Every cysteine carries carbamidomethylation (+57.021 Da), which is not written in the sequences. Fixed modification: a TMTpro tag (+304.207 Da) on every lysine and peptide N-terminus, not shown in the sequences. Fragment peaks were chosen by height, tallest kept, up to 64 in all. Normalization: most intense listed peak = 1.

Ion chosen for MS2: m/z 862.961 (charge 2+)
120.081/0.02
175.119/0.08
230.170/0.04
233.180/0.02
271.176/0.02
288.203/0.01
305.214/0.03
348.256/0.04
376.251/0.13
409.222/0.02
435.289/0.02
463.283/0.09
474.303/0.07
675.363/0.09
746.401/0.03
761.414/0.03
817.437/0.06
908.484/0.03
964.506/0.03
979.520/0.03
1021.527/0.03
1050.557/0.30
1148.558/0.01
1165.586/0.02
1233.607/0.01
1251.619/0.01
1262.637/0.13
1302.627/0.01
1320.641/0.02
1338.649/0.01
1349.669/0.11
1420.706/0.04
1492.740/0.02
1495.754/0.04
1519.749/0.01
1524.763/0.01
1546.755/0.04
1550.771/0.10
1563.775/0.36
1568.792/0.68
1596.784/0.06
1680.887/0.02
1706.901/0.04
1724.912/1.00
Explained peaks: 120.081 [F immonium]; 175.119 [y1]; 271.176 [y2-NH3]; 288.203 [y2]; 305.214 [tag ion]; 348.256 [a1]; 376.251 [b1]; 435.289 [a2]; 463.283 [b2]; 474.303 [y4]; 675.363 [b4]; 746.401 [b5]; 761.414 [y7]; 817.437 [b6]; 908.484 [y8]; 964.506 [b7]; 979.520 [y9]; 1021.527 [b8]; 1050.557 [y10]; 1148.558 [y11-NH3]; 1165.586 [y11]; 1233.607 [b10-H2O]; 1251.619 [b10]; 1262.637 [y12]; 1320.641 [b11-H2O]; 1338.649 [b11]; 1349.669 [y13]; 1724.912 [precursor]
Proposed peptide: ASPDAAFGTESVIR
Certainty: very high, 99%
Not ruled out: none
Mods: only the fixed ones
Calculated mass: 1723.9066 Da
Cleavages seen: 12 of 13
Protein match: Extended synaptotagmin-1 (ESYT1, A0A9F2QUH5)
Taxon: Python bivittatus
Measured neutral mass: 1723.907 Da

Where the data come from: Organism: Python bivittatus. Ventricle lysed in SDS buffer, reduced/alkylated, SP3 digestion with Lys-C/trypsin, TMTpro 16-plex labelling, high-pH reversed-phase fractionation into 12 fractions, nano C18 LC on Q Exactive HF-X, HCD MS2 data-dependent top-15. The sample: material: heart ventricle tissue; mixed: pooled feeding timepoints (TMT multiplex). Cleaved with trypsin. Measured on Q Exactive HF-X. The peak lists were processed by MaxQuant, which moves fragments of known charge to their 1+ m/z.